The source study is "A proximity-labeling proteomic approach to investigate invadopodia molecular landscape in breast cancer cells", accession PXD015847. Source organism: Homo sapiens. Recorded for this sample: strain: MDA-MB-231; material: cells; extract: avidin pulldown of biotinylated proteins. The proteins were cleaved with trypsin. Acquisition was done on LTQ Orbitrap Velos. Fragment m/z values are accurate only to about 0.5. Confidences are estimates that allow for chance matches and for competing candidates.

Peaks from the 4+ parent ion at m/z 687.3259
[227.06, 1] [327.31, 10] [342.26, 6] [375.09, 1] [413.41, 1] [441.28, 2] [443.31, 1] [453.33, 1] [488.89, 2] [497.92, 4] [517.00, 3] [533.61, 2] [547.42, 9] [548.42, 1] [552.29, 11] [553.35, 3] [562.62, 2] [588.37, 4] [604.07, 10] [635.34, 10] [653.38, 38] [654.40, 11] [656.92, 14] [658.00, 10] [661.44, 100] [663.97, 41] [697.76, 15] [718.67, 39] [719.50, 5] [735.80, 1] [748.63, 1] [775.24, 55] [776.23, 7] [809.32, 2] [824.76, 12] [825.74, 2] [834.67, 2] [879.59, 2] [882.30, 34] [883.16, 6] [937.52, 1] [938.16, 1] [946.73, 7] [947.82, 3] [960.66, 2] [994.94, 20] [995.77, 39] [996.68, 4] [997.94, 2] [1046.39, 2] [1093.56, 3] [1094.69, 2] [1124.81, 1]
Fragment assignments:
327.31 → b6++
497.92 → b9++
547.42 → b10++
552.29 → b5+
553.35 → b5+ isotope
562.62 → y9++
604.07 → b11++
635.34 → b6-H2O+
653.38 → b6+
654.40 → b6+ isotope
718.67 → b14++
1093.56 → b10+
1094.69 → b10+ isotope
Proposed sequence: HGEEVTPEDVLSAAM(+57.02)YPDVFAHFK 35%
Neutral mass: 2745.274 Da